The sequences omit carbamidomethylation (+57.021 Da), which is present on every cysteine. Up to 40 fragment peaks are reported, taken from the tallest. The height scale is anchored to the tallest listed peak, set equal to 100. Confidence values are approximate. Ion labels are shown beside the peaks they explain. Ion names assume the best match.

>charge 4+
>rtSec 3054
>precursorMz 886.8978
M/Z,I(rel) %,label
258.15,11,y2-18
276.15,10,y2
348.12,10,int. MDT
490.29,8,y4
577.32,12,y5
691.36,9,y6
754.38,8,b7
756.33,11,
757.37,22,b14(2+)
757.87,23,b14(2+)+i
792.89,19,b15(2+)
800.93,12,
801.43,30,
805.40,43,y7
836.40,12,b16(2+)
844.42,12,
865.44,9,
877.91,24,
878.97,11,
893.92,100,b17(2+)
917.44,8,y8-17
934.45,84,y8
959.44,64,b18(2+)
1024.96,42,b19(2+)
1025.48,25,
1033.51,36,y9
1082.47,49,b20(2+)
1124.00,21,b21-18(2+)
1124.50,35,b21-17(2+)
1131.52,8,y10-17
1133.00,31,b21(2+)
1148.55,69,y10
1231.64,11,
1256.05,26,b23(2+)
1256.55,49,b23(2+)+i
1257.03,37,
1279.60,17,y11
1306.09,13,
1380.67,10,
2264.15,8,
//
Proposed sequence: GVPRSQEARTESSQASDMMDTMDVENNSTLEK with an M+1 precursor (90%)
Modified residues: none
Elemental formula: C139H231N43O59S3
Bond coverage: 17 of 31
Protein's organism: Homo sapiens
Order not fixed by the main ion series: G1-E7, A8-Q14, T29-L30, E31-K32

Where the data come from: Sampled organism(s): Homo sapiens. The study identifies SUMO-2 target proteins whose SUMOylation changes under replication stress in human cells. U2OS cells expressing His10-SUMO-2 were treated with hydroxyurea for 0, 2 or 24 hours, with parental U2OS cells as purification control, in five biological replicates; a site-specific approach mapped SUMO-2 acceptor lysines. Conditions of this sample: strain: U2OS; treatment: untreated; time: 0 h; extract: His10-SUMO-2 conjugate purification (denaturing). The peptides result from digestion with trypsin. These are HCD spectra.